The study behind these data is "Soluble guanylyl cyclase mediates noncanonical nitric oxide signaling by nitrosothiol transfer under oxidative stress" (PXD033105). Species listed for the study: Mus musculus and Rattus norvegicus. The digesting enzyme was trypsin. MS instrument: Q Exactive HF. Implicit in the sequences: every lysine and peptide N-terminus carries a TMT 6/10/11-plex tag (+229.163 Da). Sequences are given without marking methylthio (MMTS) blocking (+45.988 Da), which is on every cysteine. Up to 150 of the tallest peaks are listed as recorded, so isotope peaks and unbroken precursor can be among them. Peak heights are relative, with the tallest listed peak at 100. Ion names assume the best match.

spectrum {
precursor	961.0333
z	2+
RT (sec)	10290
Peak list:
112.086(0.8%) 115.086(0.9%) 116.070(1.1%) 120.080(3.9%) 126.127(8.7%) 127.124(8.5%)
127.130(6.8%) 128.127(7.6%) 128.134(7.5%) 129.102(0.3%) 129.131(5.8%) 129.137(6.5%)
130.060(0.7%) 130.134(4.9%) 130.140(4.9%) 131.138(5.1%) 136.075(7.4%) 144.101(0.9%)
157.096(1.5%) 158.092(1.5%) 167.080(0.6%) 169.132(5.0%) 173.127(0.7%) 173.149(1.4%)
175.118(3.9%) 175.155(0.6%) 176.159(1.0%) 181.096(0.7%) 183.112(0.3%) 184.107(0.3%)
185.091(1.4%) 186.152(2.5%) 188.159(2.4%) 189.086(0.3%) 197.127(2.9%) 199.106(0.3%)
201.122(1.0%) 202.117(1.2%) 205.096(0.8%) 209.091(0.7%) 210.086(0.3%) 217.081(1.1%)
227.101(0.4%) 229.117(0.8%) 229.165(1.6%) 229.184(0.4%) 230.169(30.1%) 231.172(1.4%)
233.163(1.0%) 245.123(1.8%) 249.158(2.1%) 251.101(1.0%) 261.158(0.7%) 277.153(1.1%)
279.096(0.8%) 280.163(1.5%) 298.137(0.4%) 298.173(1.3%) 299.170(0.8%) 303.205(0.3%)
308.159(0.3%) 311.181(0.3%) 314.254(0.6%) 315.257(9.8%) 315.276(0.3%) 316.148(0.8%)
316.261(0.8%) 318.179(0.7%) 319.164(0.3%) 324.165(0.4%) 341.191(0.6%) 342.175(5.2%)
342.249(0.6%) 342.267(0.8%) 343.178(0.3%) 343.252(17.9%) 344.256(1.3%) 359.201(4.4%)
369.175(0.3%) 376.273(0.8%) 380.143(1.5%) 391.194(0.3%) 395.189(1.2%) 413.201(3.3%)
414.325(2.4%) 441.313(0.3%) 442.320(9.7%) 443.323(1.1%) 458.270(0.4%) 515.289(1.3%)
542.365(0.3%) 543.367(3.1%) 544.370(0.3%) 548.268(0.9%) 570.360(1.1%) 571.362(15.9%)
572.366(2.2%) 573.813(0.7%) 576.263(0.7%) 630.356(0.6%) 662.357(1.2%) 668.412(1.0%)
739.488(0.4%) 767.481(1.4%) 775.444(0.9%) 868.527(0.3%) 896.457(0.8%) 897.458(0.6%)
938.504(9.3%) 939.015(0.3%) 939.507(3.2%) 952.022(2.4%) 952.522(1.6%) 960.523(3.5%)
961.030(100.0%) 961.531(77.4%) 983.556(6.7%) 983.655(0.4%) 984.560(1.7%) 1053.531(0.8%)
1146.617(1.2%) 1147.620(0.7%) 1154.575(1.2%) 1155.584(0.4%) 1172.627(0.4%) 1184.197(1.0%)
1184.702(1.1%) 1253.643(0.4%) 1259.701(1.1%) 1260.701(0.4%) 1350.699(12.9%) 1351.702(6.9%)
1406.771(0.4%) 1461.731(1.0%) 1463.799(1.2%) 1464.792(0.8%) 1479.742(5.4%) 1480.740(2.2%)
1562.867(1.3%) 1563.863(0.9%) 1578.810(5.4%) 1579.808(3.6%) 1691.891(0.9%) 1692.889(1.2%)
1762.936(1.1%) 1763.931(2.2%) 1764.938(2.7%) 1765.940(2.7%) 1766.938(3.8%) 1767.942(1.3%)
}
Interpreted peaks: 112.086 is imm(R-NH3), 120.080 is imm(F), 126.127 is reporter ion, 127.124 is reporter ion, 127.130 is reporter ion, 128.127 is reporter ion, 128.134 is reporter ion, 129.102 is int(GV-CO), 129.131 is reporter ion, 129.137 is reporter ion, 130.134 is reporter ion, 130.140 is reporter ion, 131.138 is reporter ion, 136.075 is imm(Y), 157.096 is int(GV), 158.092 is y1-NH3, 167.080 is int(PS-H2O), 169.132 is int(PV-CO), 173.127 is int(VT-CO), 175.118 is y1, 183.112 is int(VT-H2O), 185.091 is int(PS), 189.086 is int(TD-CO), 197.127 is int(PV), 199.106 is int(EP-CO), 201.122 is int(VT), 205.096 is int(FG), 209.091 is int(EP-H2O), 217.081 is int(TD), 227.101 is int(EP), 229.117 is int(VE), 230.169 is whole tag, 231.172 is whole tag isotope, 233.163 is int(LF-CO), 245.123 is y2-NH3, 249.158 is int(YL-CO), 251.101 is int(DY-CO), 261.158 is int(LF), 277.153 is int(YL), 279.096 is int(DY), 280.163 is int(PVT-H2O), 298.137 is int(VTD-H2O), 298.173 is int(PVT), 315.257 is a1, 316.148 is int(VTD), 316.261 is a1 isotope, 318.179 is int(LFG), 341.191 is y3-H2O, 342.175 is y3-NH3, 343.178 is y3-NH3 isotope, 343.252 is b1, 344.256 is b1 isotope, 359.201 is y3, 380.143 is int(TDY), 413.201 is int(PVTD), 414.325 is a2, 442.320 is b2, 443.323 is b2 isotope, 458.270 is y4, 515.289 is y5, 543.367 is a3, 544.370 is a3 isotope, 571.362 is b3, 572.366 is b3 isotope, 576.263 is int(PVTDY), 662.357 is y6, 668.412 is b4, 739.488 is a5, 767.481 is b5, 775.444 is y7, 868.527 is b6, 938.504 is y8, 939.507 is y8 isotope, 952.022 is precursor-H2O++, 952.522 is precursor-H2O++ isotope, 961.030 is precursor++, 961.531 is precursor++ isotope, 983.556 is b7, 984.560 is b7 isotope, 1053.531 is y9, 1146.617 is b8, 1147.620 is b8 isotope, 1154.575 is y10, 1155.584 is y10 isotope, 1253.643 is y11, 1259.701 is b9, 1260.701 is b9 isotope, 1350.699 is y12, 1351.702 is y12 isotope, 1406.771 is b10, 1461.731 is y13-H2O, 1463.799 is b11, 1464.792 is b11 isotope, 1479.742 is y13, 1480.740 is y13 isotope, 1562.867 is b12, 1563.863 is b12 isotope, 1578.810 is y14, 1579.808 is y14 isotope
Candidate: LVEPVTDYLFGVPSR
Match confidence: 99%
PTMs: only the fixed ones | Precursor mass error: -2.0 ppm | Share of listed intensity explained: 90% | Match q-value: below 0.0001 | Residues whose order the peaks leave open: P13-S14